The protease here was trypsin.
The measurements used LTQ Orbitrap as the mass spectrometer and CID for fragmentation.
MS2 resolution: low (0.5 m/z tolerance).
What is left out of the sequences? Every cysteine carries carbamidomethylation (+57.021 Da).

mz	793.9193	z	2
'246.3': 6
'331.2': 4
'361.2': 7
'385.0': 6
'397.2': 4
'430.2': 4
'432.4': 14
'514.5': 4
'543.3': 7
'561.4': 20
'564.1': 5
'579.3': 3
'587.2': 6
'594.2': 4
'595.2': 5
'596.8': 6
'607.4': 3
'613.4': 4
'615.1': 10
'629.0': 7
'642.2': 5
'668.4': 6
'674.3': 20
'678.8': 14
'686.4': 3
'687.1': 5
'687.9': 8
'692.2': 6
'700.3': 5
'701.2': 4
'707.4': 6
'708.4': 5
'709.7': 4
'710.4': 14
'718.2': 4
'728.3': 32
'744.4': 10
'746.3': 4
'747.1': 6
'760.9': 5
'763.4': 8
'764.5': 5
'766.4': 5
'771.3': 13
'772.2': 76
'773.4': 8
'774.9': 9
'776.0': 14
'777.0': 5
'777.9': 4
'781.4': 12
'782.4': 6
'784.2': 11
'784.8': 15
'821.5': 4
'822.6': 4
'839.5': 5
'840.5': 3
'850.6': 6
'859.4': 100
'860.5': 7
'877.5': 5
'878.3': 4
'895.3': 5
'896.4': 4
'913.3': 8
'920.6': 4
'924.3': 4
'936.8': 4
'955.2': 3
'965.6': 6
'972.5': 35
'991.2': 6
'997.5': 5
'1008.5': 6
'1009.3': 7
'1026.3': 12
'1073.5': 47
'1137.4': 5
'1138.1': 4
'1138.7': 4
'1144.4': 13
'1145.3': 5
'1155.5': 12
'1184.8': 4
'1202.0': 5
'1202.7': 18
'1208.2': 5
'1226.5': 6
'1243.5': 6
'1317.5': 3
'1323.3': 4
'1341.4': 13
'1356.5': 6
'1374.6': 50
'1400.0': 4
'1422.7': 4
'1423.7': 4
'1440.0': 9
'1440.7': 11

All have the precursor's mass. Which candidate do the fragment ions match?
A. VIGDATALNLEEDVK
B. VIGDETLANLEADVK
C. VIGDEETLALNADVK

The answer is B, VIGDETLANLEADVK. Totals of matched b and y ions: 11 for A, 24 for B and 15 for C.

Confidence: 99%
Peak annotations: y3 = 361.2, y4 = 432.4, y5-H2O = 543.3, y5 = 561.4, a6 = 587.2, b6 = 615.1, y6 = 674.3, y13-H2O(2+) = 678.8, y13(2+) = 687.9, b7-H2O = 710.4, b7 = 728.3, y14(2+) = 744.4, y7-NH3 or a8 = 771.3, b8-H2O = 781.4, b8-H2O 13C = 782.4, prec-H2O(2+) = 784.8, y8 = 859.4, y8 13C = 860.5, b9 = 913.3, y9 = 972.5, b10-H2O = 1008.5, b10 = 1026.3, y10 = 1073.5, b11 = 1155.5, y11 = 1202.7, b12 = 1226.5, y12 = 1317.5, b13 = 1341.4, y13-H2O = 1356.5, y13 = 1374.6, b14-H2O = 1422.7, b14 = 1440.7